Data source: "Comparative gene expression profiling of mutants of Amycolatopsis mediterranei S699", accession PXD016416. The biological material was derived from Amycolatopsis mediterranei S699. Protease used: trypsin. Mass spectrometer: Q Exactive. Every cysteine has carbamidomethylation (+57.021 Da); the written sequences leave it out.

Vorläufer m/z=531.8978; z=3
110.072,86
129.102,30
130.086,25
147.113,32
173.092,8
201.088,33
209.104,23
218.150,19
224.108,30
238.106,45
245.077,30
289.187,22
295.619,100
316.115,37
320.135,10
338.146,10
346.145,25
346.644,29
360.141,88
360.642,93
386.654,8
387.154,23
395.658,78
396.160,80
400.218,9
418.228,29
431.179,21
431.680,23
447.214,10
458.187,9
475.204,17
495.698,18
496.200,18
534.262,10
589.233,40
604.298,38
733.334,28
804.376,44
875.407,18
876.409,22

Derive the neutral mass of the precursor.
Subtract 1.00728 from the m/z and multiply the result by 3: 1592.672 Da.

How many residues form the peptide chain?
A total of 15 residues.

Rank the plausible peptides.
1. HAEHDEAAEADEAAK: confident

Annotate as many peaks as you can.
147.113 y1 +K, 218.150 y2 +A, 289.187 y3 +A, 418.228 y4 +E, 604.298 y6 +AD, 733.334 y7 +E, 804.376 y8 +A, 875.407 y9 +A, 209.104 b2 +HA, 338.146 b3 +E, 475.204 b4 +H, 238.106 b4^2, 295.619 b5^2 +D, 360.141 b6^2 +E, 395.658 b7^2 +A, 431.179 b8^2 +A, 495.698 b9^2 +E, 129.102 y1-H2O, 130.086 y1-NH3, 400.218 y4-H2O, 320.135 b3-H2O, 386.654 b7-H2O^2, 447.214 a4, 173.092 int. AE-CO, 201.088 int. AE, 245.077 int. DE, 316.115 int. DEA, 387.154 int. DEAA, 110.072 Imm-H, 396.160 b7^2 iso1, 496.200 b9^2 iso1

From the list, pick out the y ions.
y1, y2, y3, y4, y6, y7, y8 and y9.

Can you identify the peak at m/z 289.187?
Ion: y3. m/z: 289.187. Corresponds to the last 3 residues (AAK), charge 1+.

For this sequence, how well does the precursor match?
Expected m/z 531.8974; deviation +0.8 ppm.